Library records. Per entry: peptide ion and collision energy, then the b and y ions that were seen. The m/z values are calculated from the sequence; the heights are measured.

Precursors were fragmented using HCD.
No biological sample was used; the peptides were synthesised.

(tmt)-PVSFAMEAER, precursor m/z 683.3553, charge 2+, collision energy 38
175.119;100 <y1>
304.162;5 <y2>
327.223;3 <b1>
375.199;45 <y3>
426.291;30 <b2>
504.241;5 <y4>
513.323;23 <b3>
635.282;5 <y5>
660.392;32 <b4>
706.319;10 <y6>
731.429;62 <b5>
853.387;11 <y7>
862.469;27 <b6>
940.419;27 <y8>
991.512;25 <b7>
1039.488;11 <y9>
1062.549;11 <b8>
1191.592;13 <b9>

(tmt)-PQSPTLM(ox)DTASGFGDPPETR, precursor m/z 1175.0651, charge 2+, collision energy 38
175.119;3 <y1>
276.167;10 <y2>
405.209;1 <y3>
455.282;8 <b2>
502.262;2 <y4>
542.314;8 <b3>
599.315;100 <y5>
740.414;3 <b5>
853.498;3 <b6>

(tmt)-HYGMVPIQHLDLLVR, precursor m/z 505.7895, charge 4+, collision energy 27
175.119;3 <y1>
184.118;1 <b1 2+>
265.650;2 <b2 2+>
294.161;25 <b3 2+>
359.681;28 <b4 2+>
367.229;14 <b1>
387.271;2 <y3>
401.912;22 <y10 3+>
409.215;17 <b5 2+>
431.564;5 <b9 3+>
433.266;5 <y7 2+>
434.935;1 <y11 3+>
457.741;3 <b6 2+>
469.259;1 <b10 3+>
497.296;6 <y8 2+>
500.355;5 <y4>
514.283;2 <b7 2+>
530.292;1 <b2>
553.838;4 <y9 2+>
578.313;2 <b8 2+>
587.314;13 <b3>
602.364;100 <y10 2+>
615.382;11 <y5>
646.842;1 <b9 2+>
651.898;9 <y11 2+>
717.419;1 <y12 2+>
718.354;24 <b4>
728.466;7 <y6>
745.929;4 <y13 2+>
817.423;8 <b5>
865.525;7 <y7>
993.584;3 <y8>

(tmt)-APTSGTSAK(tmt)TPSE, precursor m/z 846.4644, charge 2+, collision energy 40
235.092;6 <y2>
301.207;100 <b1>
332.145;13 <y3>
398.260;3 <b2>
433.193;4 <y4>
499.308;6 <b3>
586.340;5 <b4>
630.372;26 <b9 2+>
643.361;4 <b5>
680.895;15 <b10 2+>
696.364;2 <y12 2+>
744.409;4 <b6>
772.938;3 <b12 2+>
790.451;9 <y5>
831.441;7 <b7>
861.488;5 <y6>
902.478;6 <b8>
948.520;6 <y7>
1049.568;2 <y8>
1106.589;4 <y9>
1193.621;4 <y10>
1259.736;1 <b9>
1294.669;2 <y11>
1391.722;9 <y12>

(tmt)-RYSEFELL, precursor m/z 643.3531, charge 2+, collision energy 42
132.102;20 <y1>
245.186;17 <y2>
383.208;94 <b4 2+>
386.271;15 <b1>
456.742;40 <b5 2+>
521.264;100 <b6 2+>
577.806;9 <b7 2+>
636.367;5 <b3>
765.409;37 <b4>
912.478;14 <b5>
1041.520;32 <b6>

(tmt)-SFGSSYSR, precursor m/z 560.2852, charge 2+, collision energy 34
175.119;100 <y1>
262.151;11 <y2>
317.202;43 <b1>
425.214;6 <y3>
464.271;16 <b2>
512.246;6 <y4>
521.292;16 <b3>
599.278;7 <y5>
608.324;29 <b4>
656.300;29 <y6>
695.356;94 <b5>
803.368;34 <y7>
858.419;55 <b6>
945.452;45 <b7>